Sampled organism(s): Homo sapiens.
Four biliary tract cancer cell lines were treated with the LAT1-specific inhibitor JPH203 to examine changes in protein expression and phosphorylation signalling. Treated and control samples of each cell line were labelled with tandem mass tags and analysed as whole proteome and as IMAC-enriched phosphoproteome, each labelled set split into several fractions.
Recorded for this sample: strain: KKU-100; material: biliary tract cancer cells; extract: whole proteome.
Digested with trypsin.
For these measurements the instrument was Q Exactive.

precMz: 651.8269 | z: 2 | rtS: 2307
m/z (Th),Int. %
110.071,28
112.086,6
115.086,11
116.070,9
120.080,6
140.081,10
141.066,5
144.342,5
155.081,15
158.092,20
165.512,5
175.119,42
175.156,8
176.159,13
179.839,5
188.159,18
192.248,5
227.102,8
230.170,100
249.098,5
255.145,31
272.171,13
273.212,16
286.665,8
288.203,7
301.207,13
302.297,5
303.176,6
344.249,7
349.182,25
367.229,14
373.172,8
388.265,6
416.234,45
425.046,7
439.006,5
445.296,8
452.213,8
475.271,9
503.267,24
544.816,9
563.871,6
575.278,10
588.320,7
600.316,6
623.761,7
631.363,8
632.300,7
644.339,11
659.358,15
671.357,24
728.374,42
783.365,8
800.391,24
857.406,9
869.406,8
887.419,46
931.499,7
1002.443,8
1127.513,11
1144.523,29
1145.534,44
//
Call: (+229.16)-ADSPAGPESSR
Probability: 99%
Not ruled out: -
Molecular formula: C50[13C]4H88N15[15N]O21
Error: -1.7 ppm
Intensity explained: 55%
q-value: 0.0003
Protein: Centrosomal protein of 170 kDa protein B (CEP170B, Q9Y4F5)
Species: Homo sapiens
Ion assignments:
175.119	y1+
349.182	y3+
575.278	y5+
632.300	y6+
800.391	y8+
887.419	y9+
1002.443	y10+
301.207	b1+
416.234	b2+
503.267	b3+
600.316	b4+
671.357	b5+
728.374	b6+
158.092	y1-NH3+
783.365	y8-NH3+
869.406	y9-H2O+
273.212	a1+
475.271	a3+
155.081	internal GP
227.102	internal PE
452.213	internal PAGPE
112.086	immonium R-NH3
230.170	cleaved tag